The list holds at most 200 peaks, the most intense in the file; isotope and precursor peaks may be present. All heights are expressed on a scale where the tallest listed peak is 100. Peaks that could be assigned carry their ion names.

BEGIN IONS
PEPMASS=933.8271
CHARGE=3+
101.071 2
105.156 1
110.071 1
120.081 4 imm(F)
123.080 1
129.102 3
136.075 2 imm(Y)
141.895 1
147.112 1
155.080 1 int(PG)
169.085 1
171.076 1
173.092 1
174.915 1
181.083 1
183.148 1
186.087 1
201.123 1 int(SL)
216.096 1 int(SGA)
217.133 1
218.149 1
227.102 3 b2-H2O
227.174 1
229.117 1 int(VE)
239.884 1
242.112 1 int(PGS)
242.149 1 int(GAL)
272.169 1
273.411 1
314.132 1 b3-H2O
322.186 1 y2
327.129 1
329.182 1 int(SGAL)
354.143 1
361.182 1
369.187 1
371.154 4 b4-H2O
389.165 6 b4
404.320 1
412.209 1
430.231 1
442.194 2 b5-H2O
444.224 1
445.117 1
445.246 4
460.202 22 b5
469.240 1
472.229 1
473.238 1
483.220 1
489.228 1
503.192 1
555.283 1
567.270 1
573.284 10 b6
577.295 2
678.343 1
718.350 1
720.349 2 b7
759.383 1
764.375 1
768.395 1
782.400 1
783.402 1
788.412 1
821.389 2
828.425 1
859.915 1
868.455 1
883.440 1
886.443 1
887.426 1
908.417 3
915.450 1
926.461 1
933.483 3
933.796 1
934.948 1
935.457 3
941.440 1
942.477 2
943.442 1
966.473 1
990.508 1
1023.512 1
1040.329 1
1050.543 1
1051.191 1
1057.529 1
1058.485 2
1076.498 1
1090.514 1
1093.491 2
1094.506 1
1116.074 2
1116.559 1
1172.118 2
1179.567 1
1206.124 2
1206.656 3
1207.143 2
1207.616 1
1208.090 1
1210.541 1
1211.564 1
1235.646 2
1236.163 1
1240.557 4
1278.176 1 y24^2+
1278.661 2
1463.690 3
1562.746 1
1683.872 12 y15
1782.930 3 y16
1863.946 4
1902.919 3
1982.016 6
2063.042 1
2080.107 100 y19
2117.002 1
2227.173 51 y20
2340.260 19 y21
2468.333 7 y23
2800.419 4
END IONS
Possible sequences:
#1 [+42.0106]-TTSGALFPSLVPGSRGSSTKYLVEFR, 90%
Modifications: acetylation on the N-terminus
Formula: C126H199N33O39
Monoisotopic mass: 2798.4603 Da
Error: -0.3 ppm
Explained intensity: 69%
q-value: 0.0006
Stretches of unproven order: T1-T2, P8-L10, P12-E24, F25-R26

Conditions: The study's record names Homo sapiens and Mus musculus. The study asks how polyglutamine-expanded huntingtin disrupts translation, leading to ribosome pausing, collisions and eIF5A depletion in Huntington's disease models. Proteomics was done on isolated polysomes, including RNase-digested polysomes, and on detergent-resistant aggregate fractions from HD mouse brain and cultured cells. Recorded for this sample: method: HCD, Orbitrap MS/MS peak list (MaxQuant). Peptides were produced with trypsin as the protease. Processing: isotope clusters collapsed and converted to charge 1; other peaks left as measured.